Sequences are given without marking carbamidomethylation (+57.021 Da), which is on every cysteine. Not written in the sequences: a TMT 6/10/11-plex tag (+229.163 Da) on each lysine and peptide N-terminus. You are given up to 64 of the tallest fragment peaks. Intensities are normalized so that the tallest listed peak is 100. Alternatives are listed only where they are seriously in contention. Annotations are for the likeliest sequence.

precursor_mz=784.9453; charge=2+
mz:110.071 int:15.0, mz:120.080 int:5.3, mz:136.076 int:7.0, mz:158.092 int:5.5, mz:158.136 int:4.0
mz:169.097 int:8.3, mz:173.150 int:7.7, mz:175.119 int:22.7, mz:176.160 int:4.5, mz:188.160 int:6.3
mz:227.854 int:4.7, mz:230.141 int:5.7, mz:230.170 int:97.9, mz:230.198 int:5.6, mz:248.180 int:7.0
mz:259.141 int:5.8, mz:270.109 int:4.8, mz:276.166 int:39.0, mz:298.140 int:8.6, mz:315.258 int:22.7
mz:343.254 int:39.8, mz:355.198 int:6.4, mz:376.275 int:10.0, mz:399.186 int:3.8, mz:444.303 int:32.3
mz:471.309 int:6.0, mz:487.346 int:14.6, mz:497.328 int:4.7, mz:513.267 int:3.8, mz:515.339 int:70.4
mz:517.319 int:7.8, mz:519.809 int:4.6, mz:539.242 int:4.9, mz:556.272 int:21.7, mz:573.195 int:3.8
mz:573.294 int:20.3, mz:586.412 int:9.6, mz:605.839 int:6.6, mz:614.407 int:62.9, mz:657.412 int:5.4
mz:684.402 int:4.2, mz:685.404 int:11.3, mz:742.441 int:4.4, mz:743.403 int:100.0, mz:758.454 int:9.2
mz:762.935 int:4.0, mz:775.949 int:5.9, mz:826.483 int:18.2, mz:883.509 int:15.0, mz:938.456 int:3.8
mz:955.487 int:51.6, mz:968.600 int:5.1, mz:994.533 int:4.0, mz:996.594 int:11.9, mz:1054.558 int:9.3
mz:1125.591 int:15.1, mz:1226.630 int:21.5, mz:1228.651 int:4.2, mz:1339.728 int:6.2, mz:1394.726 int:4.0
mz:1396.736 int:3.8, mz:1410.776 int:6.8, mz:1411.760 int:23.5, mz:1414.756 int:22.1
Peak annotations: y1-NH3 158.092, internal-PA 169.097, y1 175.119, cleaved tag 230.170, y2-NH3 259.141, internal-PDG 270.109, y2 276.166, internal-PAE 298.140, a1 315.258, b1 343.254, internal-PAET 399.186, b2 444.303, a3 487.346, b3-H2O 497.328, b3 515.339, y5-NH3 556.272, y5 573.294, a4 586.412, b4 614.407, y7 743.403, parent-H2O^2 775.949, b6 826.483, b7 883.509, y9-NH3 938.456, y9 955.487, a8 968.600, b8 996.594, y10 1054.558, y11 1125.591, y12 1226.630
Proposed peptide: LTAVPDGIPAETR [almost certain, 99%]
Modified residues: only the fixed ones
Monoisotopic mass: 1567.8773 Da
Source protein: Leucine-rich repeat and immunoglobulin-like domain-containing nogo receptor-interacting protein 3 (LINGO3, P0C6S8)
Taxon: Homo sapiens
Precursor neutral mass: 1567.876 Da
Order not fixed by the main ion series: P5-D6, P9-E11

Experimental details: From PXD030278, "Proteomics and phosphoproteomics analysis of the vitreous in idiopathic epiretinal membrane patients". Material from Homo sapiens was analysed. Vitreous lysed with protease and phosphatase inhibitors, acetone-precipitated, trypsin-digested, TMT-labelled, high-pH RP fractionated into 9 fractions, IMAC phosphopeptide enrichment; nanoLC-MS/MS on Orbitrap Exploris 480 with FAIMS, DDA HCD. Sample details: material: vitreous humor. Proteins were proteolysed with trypsin. MS instrument: Orbitrap Exploris 480 | fragmentation: HCD.